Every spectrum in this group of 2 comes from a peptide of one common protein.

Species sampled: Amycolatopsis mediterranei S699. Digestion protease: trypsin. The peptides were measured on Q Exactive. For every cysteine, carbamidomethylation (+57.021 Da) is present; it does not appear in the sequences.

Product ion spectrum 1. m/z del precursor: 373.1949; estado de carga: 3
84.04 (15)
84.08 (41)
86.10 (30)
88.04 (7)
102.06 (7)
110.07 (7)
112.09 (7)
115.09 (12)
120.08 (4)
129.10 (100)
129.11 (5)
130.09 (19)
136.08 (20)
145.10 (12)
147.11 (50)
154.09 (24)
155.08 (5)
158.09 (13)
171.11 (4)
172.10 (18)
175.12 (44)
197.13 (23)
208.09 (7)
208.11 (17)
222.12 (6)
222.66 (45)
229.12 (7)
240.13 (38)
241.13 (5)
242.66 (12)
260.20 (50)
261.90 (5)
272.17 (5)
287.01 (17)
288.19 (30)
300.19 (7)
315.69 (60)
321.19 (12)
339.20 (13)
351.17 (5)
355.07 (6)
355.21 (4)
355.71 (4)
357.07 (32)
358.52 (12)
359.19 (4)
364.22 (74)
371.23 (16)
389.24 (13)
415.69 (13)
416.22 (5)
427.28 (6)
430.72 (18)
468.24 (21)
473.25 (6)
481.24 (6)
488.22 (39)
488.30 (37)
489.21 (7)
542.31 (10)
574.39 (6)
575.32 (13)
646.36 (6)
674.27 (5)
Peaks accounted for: 86.10 imm. L/I; 88.04 imm. D; 112.09 imm. R-NH3; 129.11 imm. R; 158.09 y1-NH3; 175.12 y1; 222.66 y3^2+; 241.13 b2-NH3; 315.69 y5^2+; 415.69 b7^2+; 427.28 y3-NH3; 430.72 y7^2+; 542.31 y4-NH3; 674.27 b6
Top hit: TRDDADRLR (0.99)

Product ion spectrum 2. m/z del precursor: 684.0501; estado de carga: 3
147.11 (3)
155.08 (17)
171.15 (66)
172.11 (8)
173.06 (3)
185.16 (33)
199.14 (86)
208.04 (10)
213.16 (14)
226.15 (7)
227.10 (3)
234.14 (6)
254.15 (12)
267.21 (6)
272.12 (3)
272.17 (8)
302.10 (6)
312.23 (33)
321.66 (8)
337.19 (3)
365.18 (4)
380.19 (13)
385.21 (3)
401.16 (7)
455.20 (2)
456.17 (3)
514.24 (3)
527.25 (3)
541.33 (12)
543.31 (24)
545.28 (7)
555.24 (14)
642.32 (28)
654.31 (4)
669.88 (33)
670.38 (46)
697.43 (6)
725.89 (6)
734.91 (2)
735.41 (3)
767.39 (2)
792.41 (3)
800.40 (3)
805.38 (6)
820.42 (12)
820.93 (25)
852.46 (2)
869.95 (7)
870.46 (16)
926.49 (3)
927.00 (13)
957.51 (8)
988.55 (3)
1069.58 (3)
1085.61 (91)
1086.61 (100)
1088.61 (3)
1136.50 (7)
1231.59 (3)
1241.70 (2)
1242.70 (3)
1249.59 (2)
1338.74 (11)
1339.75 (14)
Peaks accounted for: 147.11 y1; 155.08 internal PG; 171.15 a2; 173.06 internal GD; 185.16 internal VL-CO; 199.14 b2; 213.16 internal VL; 227.10 internal EP; 234.14 y2; 254.15 internal PGV; 272.12 internal VGD; 302.10 internal GDE; 312.23 b3; 385.21 internal LVGD; 401.16 internal VGDE; 541.33 y5; 543.31 y9^2+; 669.88 y12^2+; 670.38 y12^2+ isotope; 697.43 y6; 725.89 y13-NH3^2+; 820.42 y15^2+; 852.46 b16^2+; 869.95 y16^2+; 988.55 y8; 1085.61 y9; 1086.61 y9 isotope; 1241.70 y11; 1242.70 y11 isotope; 1338.74 y12; 1339.75 y12 isotope
Top hit: VVLVGDEPGVPYQRPPLSK (0.99)

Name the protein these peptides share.
Ferredoxin--NAD+ reductase (RAM_02005, A0A9R0U5V2).

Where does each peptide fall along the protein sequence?
VVLVGDEPGVPYQRPPLSK (29-47), TRDDADRLR (128-136).

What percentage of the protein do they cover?
They cover 7% of the protein, 28 of its 404 residues.